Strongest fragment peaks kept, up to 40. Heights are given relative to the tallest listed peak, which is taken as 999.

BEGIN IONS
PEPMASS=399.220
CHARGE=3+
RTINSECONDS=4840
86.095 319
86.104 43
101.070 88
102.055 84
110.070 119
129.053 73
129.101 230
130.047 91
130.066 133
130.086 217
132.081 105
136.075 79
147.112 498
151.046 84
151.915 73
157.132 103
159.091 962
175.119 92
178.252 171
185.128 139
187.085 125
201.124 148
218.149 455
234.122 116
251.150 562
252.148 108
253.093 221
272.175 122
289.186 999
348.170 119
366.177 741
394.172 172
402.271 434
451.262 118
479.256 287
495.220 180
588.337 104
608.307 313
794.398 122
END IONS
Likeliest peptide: LHDLEWIAAK (secure)
Mods: none
Monoisotopic mass: 1194.6397 Da
Cleavages seen: 8 of 9
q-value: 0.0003
Annotated peaks: 86.095 -> Imm-L/I; 102.055 -> Imm-E; 110.070 -> Imm-H; 129.101 -> y1-H2O; 130.086 -> y1-NH3; 147.112 -> y1; 157.132 -> int IA-CO; 159.091 -> Imm-W; 185.128 -> int IA; 201.124 -> y2-NH3; 218.149 -> y2; 251.150 -> b2; 253.093 -> int HD; 289.186 -> y3; 348.170 -> b3-H2O; 366.177 -> b3; 402.271 -> y4; 479.256 -> b4; 495.220 -> int HDLE; 608.307 -> b5

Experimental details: Sample conditions: organism: Saccharomyces cerevisiae. Digest: trypsin. Note that fragmentation was by HCD.